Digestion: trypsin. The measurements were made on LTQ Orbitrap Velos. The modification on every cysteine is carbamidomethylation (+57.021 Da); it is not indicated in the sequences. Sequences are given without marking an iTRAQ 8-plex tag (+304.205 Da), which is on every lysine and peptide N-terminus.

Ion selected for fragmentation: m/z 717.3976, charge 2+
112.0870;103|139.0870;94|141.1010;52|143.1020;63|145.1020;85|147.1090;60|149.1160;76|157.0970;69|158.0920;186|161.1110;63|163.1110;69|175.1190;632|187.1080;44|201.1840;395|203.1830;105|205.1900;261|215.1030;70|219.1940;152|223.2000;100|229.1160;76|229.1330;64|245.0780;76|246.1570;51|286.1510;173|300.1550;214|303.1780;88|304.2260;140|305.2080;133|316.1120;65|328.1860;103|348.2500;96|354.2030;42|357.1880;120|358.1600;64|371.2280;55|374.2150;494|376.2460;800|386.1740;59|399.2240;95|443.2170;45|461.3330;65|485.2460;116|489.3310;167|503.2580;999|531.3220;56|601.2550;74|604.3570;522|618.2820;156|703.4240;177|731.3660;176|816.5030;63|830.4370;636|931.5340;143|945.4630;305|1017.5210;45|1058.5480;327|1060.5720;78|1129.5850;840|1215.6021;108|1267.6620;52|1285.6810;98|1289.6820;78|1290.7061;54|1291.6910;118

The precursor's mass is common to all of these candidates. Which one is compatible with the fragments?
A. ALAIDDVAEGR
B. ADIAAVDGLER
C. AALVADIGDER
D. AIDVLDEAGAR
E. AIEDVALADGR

(D)
The matched b and y ions number 5 for A, 5 for B, 3 for C, 17 for D and 5 for E.

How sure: high, 99%
Fragment ions: y_1 (175.12); y_2 (246.16); y_3 (303.18); y_4 (374.22); y_5 (503.26); y_6 (618.28); y_7 (731.37); y_8 (830.44); y_9 (945.46); y_10 (1058.55); b_1 (376.25); b_2 (489.33); b_3 (604.36); b_4 (703.42); b_5 (816.50); b_6 (931.53); b_7 (1060.57); y_1-NH3 (158.09); y_2-NH3 (229.13); y_3-NH3 (286.15); y_4-NH3 (357.19); y_5-H2O (485.25); y_6-NH3 (601.26); a_1 (348.25); a_2 (461.33); DV-CO internal (187.11); DV internal (215.10); ID internal (229.12); DE internal (245.08); DEA internal (316.11); IDV internal (328.19); LDE internal (358.16); imm. R-NH3 (112.09)